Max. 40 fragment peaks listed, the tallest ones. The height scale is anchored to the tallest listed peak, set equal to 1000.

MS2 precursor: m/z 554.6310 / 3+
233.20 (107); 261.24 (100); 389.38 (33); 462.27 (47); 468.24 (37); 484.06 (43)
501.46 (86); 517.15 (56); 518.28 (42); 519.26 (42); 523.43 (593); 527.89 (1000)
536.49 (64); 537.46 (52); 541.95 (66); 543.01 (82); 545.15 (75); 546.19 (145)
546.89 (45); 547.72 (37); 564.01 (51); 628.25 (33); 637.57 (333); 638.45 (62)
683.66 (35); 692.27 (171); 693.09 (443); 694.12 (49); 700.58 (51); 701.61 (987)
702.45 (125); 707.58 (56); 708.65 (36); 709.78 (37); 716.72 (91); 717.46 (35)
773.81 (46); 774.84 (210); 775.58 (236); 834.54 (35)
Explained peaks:
a2: 233.20
b2: 261.24
b3: 389.38
y9(2+): 484.06
y5: 501.46
b4: 536.49
y10(2+): 564.01
y11(2+): 637.57
y7 or y12(2+): 701.61
y13(2+): 774.84
ID: IFQFC(+57.02)HQTVGALIK
How sure: 0.99
Mods: carbamidomethylation on C5
Molecular formula: C77H120N20O19S
Monoisotopic mass: 1660.8759 Da
Precursor mass error: -2.9 ppm
Explained intensity: 34%
Backbone bonds with an ion: 6 of 13
Precursor neutral mass: 1660.871 Da

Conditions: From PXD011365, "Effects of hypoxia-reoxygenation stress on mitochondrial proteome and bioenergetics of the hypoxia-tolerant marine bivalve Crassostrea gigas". This one is from Magallana gigas. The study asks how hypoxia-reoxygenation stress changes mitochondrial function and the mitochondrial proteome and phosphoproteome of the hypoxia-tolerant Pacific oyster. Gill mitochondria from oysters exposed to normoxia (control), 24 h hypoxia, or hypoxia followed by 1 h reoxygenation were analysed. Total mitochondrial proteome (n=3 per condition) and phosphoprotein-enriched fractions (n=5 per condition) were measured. The sample: material: gill mitochondria; extract: phosphoprotein-enriched mitochondrial proteins. The proteins were cleaved with trypsin. The fragment scans are low resolution (about ±0.5 m/z).